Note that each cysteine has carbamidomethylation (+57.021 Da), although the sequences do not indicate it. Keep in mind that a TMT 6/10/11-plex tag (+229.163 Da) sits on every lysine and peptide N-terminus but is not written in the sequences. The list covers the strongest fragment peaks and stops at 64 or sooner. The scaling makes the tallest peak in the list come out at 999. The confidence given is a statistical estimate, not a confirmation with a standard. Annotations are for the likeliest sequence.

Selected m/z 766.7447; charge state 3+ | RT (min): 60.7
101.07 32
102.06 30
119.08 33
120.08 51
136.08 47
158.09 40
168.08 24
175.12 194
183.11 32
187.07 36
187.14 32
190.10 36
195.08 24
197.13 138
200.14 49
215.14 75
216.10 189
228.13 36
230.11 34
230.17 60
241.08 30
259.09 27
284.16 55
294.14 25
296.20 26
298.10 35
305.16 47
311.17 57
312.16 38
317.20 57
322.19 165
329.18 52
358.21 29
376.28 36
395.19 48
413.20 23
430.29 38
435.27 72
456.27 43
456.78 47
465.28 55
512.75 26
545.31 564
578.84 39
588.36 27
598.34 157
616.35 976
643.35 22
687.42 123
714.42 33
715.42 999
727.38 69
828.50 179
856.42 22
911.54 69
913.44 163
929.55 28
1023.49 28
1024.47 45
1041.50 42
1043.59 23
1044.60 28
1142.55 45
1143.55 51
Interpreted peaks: 175.12 y1 +R, 322.19 y2 +F, 435.27 y3 +L, 598.34 y4 +Y, 727.38 y5 +E, 856.42 y6 +E, 913.44 y7 +G, 1041.50 y8 +Q, 1142.55 y9 +T, 317.20 b1 +S, 430.29 b2 +L, 545.31 b3 +D, 616.35 b4 +A, 715.42 b5 +V, 828.50 b6 +I, 929.55 b7 +T, 1043.59 b8 +N, 158.09 y1-17, 305.16 y2-17, 1023.49 y8-18, 1024.47 y8-17, 911.54 b7-18, 588.36 a4, 687.42 a5, 187.07 internal DA, 187.14 internal IT-28, 197.13 internal IT-18, 200.14 internal NL-28, 215.14 internal IT, 216.10 internal TN, 228.13 internal NL, 230.11 internal TQ, 241.08 internal EE-18, 259.09 internal EE, 311.17 internal ITN-18, 329.18 internal ITN, 101.07 imm(Q), 102.06 imm(E), 120.08 imm(F), 136.08 imm(Y), 230.17 intact tag, 1044.60 b8 isotope, 1143.55 y9 isotope
Sequence: SLDAVITNLTQGEEYLFR, 99%
Mods: only the fixed ones | Formula: C100[13C]4H165N24[15N]O33 | Monoisotopic mass: 2297.2106 Da | Intensity explained: 88% | Bond coverage: 17 of 17 | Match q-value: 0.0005 | Residues whose order the peaks leave open: none

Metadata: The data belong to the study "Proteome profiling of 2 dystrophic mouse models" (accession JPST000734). The sample material stems from Mus musculus. Digestion enzyme: trypsin. Spectra from Q Exactive, fragmentation method HCD.